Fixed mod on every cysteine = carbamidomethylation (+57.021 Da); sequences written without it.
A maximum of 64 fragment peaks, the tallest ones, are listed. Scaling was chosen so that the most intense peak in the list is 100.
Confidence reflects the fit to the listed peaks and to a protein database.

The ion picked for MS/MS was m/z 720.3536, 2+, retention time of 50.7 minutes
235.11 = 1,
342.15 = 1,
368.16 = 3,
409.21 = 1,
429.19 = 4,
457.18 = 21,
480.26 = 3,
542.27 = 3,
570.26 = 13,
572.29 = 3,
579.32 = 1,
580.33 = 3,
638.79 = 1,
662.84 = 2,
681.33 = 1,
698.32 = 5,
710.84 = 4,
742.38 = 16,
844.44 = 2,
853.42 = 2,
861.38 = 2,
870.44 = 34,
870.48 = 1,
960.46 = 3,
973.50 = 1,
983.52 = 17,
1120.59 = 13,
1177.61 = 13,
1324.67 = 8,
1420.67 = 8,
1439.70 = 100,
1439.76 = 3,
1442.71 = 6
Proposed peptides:
1. DFGHIQYVAAYR [99%]
Bond coverage: 9 of 11
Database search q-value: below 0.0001
Source protein: Lactadherin (MFGE8, Q95114)
Residues: 349-360
Protein's organism: Bos taurus
Matched peaks: {"a2+": 235.11, "int FGH": 342.15, "y3+": 409.21, "a4+": 429.19, "b4+": 457.18, "y4+": 480.26, "a5+": 542.27, "b5+": 570.26, "y5+": 579.32, "y11++": 662.84, "b6+": 698.32, "y6+": 742.38, "y7-NH3+": 853.42, "b7+": 861.38, "y7+": 870.44, "b8+": 960.46, "y8+": 983.52, "y9+": 1120.59, "y10+": 1177.61, "y11+": 1324.67, "prec+": 1439.70}

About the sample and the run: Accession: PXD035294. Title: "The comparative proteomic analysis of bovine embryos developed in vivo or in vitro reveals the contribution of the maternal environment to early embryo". This one is from Bos taurus. Experimental condition: material: pool of 4 embryos; time: 8-12 cell stage. Protease: trypsin. Instrument of acquisition: timsTOF.